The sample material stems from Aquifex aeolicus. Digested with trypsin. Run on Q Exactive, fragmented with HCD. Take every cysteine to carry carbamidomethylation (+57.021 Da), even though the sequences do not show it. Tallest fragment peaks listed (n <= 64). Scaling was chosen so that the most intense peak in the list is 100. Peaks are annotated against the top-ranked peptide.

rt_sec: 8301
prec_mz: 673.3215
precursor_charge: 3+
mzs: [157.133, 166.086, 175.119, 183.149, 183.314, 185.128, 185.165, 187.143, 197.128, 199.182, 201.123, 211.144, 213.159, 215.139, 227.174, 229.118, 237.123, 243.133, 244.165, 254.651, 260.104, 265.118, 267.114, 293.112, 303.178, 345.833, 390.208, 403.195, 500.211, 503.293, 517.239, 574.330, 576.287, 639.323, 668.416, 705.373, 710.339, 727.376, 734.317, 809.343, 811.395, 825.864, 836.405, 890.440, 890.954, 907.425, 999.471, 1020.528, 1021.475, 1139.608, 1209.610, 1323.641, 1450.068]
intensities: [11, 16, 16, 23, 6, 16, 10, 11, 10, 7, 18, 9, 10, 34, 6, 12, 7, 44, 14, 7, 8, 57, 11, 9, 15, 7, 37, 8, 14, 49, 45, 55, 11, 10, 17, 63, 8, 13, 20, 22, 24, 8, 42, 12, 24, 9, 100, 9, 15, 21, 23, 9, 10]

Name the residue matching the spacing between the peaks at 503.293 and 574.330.
Taking the difference yields 71.037, in agreement with alanine (A), residue mass 71.037.

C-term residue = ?
Arginine, symbol R.

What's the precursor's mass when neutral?
Multiplying (m/z − 1.00728) by 3 gives a neutral mass of 2016.943 Da.

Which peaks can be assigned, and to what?
999.471 (y9); 705.373 (y7); 265.118 (a2); 574.330 (y6); 503.293 (y5); 517.239 (internal-PGTFN); 836.405 (y8); 390.208 (y4); 1209.610 (y11); 183.149 (internal-PI-CO); 809.343 (b7); 201.123 (internal-IS); 185.128 (internal-AI); 175.119 (y1); 303.178 (y3); 157.133 (internal-AI-CO); 1323.641 (y12); 293.112 (b2); 211.144 (internal-PI); 403.195 (internal-PGTF)

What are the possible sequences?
{"EYPGTFNPIYMMAISGAR": 0.99}

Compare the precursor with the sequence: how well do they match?
-0.5 ppm, based on a calculated m/z of 673.3219.

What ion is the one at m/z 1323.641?
The peak at m/z 1323.641 comes from y12, that is, the last 12 residues (NPIYMMAISGAR), charge 1+.

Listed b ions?
b2 and b7.

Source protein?
DNA-directed RNA polymerase subunit beta' (rpoC, O67763), residues 828 to 845.